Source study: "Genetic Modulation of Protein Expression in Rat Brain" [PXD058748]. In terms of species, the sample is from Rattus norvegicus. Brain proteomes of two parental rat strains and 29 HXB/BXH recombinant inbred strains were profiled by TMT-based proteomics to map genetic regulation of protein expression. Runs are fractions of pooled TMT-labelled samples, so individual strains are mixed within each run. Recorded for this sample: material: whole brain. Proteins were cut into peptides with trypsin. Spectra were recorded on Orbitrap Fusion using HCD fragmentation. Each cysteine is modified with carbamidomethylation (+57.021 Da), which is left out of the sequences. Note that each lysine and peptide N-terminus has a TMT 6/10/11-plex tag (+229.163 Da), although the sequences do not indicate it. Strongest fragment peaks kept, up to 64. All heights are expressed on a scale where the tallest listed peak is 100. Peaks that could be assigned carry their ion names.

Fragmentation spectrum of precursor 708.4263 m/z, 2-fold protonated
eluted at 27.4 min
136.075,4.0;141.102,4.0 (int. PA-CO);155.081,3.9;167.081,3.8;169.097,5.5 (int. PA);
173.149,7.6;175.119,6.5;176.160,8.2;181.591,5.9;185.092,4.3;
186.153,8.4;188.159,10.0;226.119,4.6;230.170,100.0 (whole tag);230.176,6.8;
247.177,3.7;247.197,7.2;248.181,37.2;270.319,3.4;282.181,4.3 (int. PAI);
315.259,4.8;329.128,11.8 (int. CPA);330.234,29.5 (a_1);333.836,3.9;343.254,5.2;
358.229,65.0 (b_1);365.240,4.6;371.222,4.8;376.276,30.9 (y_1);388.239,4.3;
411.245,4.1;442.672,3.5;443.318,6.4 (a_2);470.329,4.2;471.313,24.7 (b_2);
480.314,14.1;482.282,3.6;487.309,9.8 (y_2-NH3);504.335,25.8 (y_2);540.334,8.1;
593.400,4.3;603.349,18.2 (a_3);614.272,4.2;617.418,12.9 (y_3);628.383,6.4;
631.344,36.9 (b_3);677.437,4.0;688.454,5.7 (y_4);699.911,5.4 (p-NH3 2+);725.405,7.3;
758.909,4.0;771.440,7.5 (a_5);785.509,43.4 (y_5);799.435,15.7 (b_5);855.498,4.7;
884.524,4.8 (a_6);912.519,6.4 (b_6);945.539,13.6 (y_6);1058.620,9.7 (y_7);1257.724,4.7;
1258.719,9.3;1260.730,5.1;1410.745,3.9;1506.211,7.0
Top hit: QLCPAIQK
Estimated confidence: 0.99
Not ruled out: none
Modifications: only the fixed ones
Elemental formula: C57[13C]8H112N14[15N]2O16S
Matched intensity: 66%
Bond coverage: 7 of 7
Protein: 5'-(N(7)-methylguanosine 5'-triphospho)-[mRNA] hydrolase (Dcp1b, D3ZZJ7)
Location: 291-298
Neutral mass: 1414.838 Da
Order not fixed by the main ion series: none